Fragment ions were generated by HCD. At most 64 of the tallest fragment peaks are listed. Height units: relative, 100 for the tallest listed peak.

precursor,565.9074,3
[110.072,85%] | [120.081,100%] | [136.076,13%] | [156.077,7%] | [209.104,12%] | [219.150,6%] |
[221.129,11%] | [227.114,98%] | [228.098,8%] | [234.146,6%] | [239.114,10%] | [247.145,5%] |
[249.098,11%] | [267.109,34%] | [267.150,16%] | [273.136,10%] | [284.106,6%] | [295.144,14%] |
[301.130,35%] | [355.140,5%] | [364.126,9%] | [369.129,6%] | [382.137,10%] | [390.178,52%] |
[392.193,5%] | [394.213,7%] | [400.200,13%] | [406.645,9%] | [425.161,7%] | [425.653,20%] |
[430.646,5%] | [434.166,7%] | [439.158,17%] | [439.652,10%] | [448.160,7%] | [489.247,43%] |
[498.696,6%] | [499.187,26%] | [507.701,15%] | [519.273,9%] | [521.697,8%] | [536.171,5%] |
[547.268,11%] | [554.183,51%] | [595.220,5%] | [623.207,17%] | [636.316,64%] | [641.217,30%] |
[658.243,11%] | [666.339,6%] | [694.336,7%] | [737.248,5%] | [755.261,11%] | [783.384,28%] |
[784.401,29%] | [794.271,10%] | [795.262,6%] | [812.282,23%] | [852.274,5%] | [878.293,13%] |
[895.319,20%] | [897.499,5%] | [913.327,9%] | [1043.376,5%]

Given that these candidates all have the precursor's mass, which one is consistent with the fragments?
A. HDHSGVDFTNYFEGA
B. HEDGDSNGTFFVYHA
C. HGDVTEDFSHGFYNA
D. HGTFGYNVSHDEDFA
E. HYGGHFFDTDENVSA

B, which is HEDGDSNGTFFVYHA. The number of matched b and y ions is 0 for A, 15 for B, 0 for C, 0 for D and 1 for E.

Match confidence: firm, 99%
Fragment ions: {"Imm-F": 120.081, "y2": 227.114, "Imm-H": 110.072, "y5": 636.316, "y3": 390.178, "b5": 554.183, "y4": 489.247, "internal YH": 301.130, "b2": 267.109, "b6": 641.217, "y6": 783.384, "b8": 812.282, "b9-18": 895.319, "b6-18": 623.207, "b4": 439.158, "internal FF-28": 267.150, "internal FF": 295.144, "internal VYH": 400.200, "Imm-Y": 136.076, "y2-18": 209.104, "b7": 755.261, "internal FVYH": 547.268, "b2-18": 249.098, "internal YH-28": 273.136, "a2": 239.114, "b3": 382.137, "b8-18": 794.271, "b3-18": 364.126, "b9": 913.327, "b8^2": 406.645, "b10-18^2": 521.697, "b9-18^2": 448.160, "internal FFV": 394.213, "internal FV-28": 219.150, "b8-17": 795.262, "b7-18^2": 369.129, "internal FV": 247.145, "y6^2": 392.193, "b5-18": 536.171, "b7-18": 737.248, "b10-17": 1043.376}